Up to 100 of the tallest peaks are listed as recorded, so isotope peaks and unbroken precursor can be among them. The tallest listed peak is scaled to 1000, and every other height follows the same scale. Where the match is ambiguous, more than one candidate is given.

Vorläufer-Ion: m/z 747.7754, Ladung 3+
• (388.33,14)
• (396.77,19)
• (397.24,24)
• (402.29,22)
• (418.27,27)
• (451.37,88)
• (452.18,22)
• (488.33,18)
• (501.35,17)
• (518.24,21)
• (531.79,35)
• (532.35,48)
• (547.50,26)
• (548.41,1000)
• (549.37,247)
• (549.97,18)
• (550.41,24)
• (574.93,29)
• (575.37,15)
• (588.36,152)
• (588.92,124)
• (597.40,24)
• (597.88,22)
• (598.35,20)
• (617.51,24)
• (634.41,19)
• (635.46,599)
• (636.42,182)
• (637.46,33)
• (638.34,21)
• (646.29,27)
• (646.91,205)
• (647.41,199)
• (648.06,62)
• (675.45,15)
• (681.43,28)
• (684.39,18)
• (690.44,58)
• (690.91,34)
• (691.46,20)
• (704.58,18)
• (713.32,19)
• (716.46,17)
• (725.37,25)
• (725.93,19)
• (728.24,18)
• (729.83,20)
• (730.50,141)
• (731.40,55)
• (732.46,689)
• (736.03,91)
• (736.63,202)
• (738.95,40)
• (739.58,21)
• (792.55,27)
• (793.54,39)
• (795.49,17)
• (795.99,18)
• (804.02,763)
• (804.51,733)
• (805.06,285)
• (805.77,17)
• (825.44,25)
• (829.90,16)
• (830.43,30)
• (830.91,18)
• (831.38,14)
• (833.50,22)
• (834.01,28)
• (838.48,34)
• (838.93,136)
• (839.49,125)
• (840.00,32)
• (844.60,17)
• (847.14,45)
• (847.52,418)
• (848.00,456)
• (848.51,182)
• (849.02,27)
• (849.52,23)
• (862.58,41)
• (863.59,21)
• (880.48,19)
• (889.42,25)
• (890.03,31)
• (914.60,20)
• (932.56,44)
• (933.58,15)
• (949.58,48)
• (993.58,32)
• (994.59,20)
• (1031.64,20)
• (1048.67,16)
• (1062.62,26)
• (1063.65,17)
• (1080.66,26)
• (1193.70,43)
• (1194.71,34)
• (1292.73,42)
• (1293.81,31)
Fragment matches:
y1+ +K[TMTpro]: 451.37
y2+ +P: 548.41
y3+ +S: 635.46
y6+ +SNL: 949.58
b1+ +[TMTpro]-I: 418.27
b2+ +N: 532.35
b3+ +N: 646.29
b4+ +F: 793.54
b6+ +SL: 993.58
b7+ +S: 1080.66
b8+ +I: 1193.70
b8++: 597.40
b9+ +V: 1292.73
b9++: 646.91
b10++ +S: 690.44
b12++ +NL: 804.02
b13++ +S: 847.52
y3-H2O+: 617.51
y4-H2O+: 730.50
b8-H2O++: 588.36
b13-H2O++ or b13-NH3++: 838.93
y1+ isotope: 452.18
y2+ isotope: 549.37
y3+ isotope: 636.42
y4-H2O+ isotope: 731.40
b6+ isotope: 994.59
b8+ isotope: 1194.71
b9+ isotope: 1293.81
Rank 1: [TMTpro]-INNFSLSIVSNLSPK[TMTpro]
Conf.: 0.99
Next best: nothing close
Modifications: a TMTpro tag on the N-terminus and a TMTpro tag on K15; Formula: C89[13C]14H171N21[15N]4O29; Share of listed intensity explained: 50%; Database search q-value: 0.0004; Precursor neutral mass: 2240.304 Da; Order taken from the database: S5-L6, N11-L12

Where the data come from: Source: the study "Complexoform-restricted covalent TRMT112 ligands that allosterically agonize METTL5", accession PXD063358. Organism(s): Homo sapiens. Conditions of this sample: strain: Ramos; material: cells; extract: streptavidin enrichment of probe-labelled proteins (protein-directed ABPP); method: TMT multiplex, MS3, Orbitrap; multiplexed conditions: DMSO or competitors FWG-1A, FWG-1B, FWG-2A, FWG-2B (50 µM, 3 h) followed by alkyne probes FWG-3A, FWG-3B, FWG-4A, FWG-4B (10 µM, 1 h); fraction: 01. The proteins were cleaved with trypsin. Peptides were fragmented with CID. MS2 resolution: low (0.5 m/z tolerance).